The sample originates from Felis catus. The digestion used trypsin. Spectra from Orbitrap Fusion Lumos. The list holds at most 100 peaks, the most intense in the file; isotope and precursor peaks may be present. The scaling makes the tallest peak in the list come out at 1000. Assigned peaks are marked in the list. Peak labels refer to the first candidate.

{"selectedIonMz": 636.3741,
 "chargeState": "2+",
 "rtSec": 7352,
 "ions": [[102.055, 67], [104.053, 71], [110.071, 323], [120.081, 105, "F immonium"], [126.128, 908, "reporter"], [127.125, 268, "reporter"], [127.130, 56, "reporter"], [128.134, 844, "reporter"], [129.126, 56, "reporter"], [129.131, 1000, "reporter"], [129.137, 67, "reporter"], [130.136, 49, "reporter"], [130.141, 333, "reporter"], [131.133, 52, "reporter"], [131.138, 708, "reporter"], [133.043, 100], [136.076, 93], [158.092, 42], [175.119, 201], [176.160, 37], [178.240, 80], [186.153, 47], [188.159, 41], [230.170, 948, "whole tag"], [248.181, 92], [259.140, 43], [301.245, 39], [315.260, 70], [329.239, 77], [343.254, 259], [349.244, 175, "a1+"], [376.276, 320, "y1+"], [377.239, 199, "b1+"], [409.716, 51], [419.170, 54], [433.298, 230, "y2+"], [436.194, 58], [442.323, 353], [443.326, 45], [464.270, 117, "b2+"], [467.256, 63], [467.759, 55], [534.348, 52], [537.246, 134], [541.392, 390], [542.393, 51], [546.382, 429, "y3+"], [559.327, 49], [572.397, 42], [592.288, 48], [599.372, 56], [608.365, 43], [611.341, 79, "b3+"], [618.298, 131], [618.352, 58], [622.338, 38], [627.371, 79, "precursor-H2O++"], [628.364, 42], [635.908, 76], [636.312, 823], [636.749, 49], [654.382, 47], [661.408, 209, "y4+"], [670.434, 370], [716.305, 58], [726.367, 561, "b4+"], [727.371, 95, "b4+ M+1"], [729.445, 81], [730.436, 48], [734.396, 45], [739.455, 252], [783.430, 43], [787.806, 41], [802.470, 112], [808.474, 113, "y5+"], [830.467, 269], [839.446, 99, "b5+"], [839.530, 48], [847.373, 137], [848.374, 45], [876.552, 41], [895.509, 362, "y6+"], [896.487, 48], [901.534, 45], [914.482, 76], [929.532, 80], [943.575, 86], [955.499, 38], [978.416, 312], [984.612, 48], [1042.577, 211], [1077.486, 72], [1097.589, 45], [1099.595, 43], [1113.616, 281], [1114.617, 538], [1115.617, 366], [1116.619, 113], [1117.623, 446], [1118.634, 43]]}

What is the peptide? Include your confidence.
[TMT6plex]-FSFDLGK[TMT6plex]
Confidence: confident
Next best: none

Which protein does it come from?
peptidylprolyl isomerase (FKBP4, A0ABI7Z705), residues 77 to 83.